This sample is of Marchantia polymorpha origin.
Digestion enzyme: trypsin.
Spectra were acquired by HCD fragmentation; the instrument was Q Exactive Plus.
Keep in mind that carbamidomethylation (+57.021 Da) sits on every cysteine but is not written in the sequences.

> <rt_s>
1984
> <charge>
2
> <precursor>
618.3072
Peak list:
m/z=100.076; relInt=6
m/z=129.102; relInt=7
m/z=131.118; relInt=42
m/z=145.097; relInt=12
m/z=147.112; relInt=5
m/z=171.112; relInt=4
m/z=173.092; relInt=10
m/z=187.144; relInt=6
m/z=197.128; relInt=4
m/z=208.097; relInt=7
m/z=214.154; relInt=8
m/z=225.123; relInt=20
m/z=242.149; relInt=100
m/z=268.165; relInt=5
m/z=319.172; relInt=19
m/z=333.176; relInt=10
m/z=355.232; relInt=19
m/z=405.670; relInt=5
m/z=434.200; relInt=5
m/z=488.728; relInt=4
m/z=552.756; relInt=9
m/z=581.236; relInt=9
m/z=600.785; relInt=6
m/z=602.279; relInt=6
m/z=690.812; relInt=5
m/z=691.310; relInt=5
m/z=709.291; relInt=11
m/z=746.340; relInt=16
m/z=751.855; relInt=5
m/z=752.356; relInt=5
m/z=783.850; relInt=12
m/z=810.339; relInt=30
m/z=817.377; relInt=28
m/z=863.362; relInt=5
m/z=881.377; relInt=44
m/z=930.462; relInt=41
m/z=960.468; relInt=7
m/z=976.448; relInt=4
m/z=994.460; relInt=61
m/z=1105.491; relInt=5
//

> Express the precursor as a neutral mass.
1234.600 Da. Working: subtract the proton mass 1.00728 from the m/z, then multiply by 2.

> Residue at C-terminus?
Arginine, R.

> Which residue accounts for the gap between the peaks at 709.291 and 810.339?
They sit 101.048 apart, and that matches threonine (T) (residue mass 101.048).

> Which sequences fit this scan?
1. LQLATQM[Oxidation]DGSR [0.99]

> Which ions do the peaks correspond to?
y3 at 319.172 | y4 at 434.200 | y5 at 581.236 | y6 at 709.291 | y7 at 810.339 | y7²⁺ at 405.670 | y8 at 881.377 | y9 at 994.460 | b2 at 242.149 | b3 at 355.232 | y7-CH4SO at 746.340 | y8-CH4SO at 817.377 | y8-H2O at 863.362 | y9-CH4SO at 930.462 | y9-H2O at 976.448 | y9-H2O²⁺ at 488.728 | y10-NH3 at 1105.491 | y10-H2O²⁺ at 552.756 | b2-NH3 at 225.123 | a2 at 214.154 | internal AT-CO at 145.097 | internal AT at 173.092

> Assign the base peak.
The peak at m/z 242.149 belongs to b2, i.e. the first 2 residues (LQ), charge 1+.

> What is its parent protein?
CBS domain-containing protein (Mp_7g16670, A0AAF6C0F8), residues 269 to 279 (shared; other genes: 1).

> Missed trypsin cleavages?
The peptide contains none.